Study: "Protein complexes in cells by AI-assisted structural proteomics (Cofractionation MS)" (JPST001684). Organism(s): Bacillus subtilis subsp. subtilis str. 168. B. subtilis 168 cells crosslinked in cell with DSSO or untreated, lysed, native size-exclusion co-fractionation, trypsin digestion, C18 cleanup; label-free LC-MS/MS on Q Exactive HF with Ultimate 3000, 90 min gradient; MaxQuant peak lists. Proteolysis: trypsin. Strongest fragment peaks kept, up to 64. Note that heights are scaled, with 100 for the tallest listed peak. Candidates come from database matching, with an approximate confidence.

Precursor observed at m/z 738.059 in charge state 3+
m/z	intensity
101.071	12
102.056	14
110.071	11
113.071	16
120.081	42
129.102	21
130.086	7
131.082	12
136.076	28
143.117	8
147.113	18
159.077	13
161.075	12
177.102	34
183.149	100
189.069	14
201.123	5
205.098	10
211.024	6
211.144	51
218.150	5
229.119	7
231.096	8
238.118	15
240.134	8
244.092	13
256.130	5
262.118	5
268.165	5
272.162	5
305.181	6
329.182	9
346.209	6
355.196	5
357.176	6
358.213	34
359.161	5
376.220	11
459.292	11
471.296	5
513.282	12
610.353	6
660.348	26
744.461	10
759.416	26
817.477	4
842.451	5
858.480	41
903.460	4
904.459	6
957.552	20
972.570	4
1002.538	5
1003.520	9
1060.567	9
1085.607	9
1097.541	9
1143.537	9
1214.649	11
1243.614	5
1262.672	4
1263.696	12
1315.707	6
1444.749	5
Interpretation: GTPIGSLAAETEQVVVFHAGTK
Posterior probability: 99%
Theoretical neutral mass: 2211.1535 Da
Bond coverage: 14 of 21
Source protein: Phosphoribosylamine--glycine ligase (purD, P12039)
Location: 343-364
Observed mass: 2211.155 Da
Order not shown by the fragments: G1-T2, I4-A9, G20-T21
Labelled peaks:
ion	m/z
imm. F	120.081
y8	858.480
y4-H2O	358.213
y6	660.348
y7	759.416
y1-H2O	129.102
y9	957.552
y1	147.113
b3-H2O	238.118
imm. E	102.056
b2	159.077
a2	131.082
imm. Q	101.071
y5	513.282
imm. H	110.071
y4	376.220
y11	1214.649
y10	1085.607
int(GSLA)	329.182
y1-NH3	130.086
y3	305.181
int(EQV)	357.176
y12	1315.707
int(SLA)	272.162
y13	1444.749
b3	256.130
int(PIGS)	355.196
int(PIG)	268.165